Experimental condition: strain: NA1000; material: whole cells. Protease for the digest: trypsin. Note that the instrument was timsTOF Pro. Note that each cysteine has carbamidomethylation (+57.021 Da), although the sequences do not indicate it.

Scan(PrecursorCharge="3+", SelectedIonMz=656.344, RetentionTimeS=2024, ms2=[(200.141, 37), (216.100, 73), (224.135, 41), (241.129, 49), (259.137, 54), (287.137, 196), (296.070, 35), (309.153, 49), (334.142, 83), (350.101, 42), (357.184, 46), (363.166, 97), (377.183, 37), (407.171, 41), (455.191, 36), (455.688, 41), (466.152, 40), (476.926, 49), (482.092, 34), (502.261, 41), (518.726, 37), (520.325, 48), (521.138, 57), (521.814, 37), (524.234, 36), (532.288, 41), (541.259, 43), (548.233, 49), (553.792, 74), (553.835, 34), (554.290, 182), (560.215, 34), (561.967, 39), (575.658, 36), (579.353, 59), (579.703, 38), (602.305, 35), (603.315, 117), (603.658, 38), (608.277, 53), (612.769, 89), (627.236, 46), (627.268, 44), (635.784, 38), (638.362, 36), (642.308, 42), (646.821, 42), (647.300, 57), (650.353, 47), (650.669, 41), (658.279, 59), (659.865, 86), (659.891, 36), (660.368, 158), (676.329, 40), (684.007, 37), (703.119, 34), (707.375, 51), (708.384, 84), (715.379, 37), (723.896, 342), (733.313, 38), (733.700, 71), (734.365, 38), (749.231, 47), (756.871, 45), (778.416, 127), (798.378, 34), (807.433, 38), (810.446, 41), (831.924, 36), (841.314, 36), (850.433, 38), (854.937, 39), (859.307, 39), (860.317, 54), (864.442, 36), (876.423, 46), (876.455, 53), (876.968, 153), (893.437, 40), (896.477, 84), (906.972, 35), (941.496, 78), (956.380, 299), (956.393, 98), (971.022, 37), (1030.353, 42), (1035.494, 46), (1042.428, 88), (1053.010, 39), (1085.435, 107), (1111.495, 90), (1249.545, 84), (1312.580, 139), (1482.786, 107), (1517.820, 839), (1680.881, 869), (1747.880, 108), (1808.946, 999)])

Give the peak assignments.
650.353 y5; 707.375 y6 +G; 778.416 y7 +A; 893.437 y8 +D; 553.792 y10++ +GR; 603.315 y11++ +V; 659.865 y12++ +L; 723.896 y13++ +Q; 1517.820 y14 +A; 1680.881 y15 +Y; 876.455 y16++ +A; 1808.946 y17 +G; 216.100 b3 +SAG; 287.137 b4 +A; 876.423 y8-NH3; 715.379 y13-NH3++; 831.924 y15-H2O++; 896.477 y17-NH3++; 650.669 precursor-NH3+++; 363.166 YAQ internal

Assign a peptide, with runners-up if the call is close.
SAGAYAQLVGRDAGYAQIR
Est. probability: 99%